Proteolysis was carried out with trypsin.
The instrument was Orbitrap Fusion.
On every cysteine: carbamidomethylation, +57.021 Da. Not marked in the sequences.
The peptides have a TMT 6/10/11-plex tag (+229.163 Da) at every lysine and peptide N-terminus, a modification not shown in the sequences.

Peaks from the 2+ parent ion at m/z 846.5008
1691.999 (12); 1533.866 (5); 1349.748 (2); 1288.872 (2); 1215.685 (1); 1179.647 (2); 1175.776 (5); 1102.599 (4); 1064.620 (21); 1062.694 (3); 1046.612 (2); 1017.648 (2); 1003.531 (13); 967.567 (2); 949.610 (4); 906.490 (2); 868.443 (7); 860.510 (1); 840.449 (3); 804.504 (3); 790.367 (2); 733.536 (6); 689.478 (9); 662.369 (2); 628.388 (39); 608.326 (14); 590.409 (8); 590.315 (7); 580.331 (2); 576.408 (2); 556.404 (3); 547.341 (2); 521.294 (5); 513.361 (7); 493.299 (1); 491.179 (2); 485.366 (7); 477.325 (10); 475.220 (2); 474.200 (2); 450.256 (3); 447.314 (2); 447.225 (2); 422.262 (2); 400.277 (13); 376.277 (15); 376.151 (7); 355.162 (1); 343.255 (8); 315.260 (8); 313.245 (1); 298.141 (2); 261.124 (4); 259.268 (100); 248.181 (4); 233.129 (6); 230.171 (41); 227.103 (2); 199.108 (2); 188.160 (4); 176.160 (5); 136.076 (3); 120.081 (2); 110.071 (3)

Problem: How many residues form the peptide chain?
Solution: A total of 11 residues.

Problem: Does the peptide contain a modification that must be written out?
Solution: Nope.

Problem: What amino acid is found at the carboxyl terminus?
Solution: K = lysine.

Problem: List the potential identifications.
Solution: LGIDPYDVLTK [confident, 99%]

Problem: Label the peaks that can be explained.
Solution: immonium Y = 136.08, tag ion = 230.17, a1 = 315.26, b1 = 343.26, internal DPY = 376.15, y1 = 376.28, b2 = 400.28, internal PYDV = 475.22, y2 = 477.33, a3 = 485.37, internal DPYD = 491.18, b3 = 513.36, y3 = 590.41, b4 = 628.39, y4 = 689.48, y5 = 804.50, y6 = 967.57, b7 = 1003.53, y7-18 = 1046.61, y7 = 1064.62, b8 = 1102.60, y8 = 1179.65, b9 = 1215.69, y10 = 1349.75, precursor = 1692.00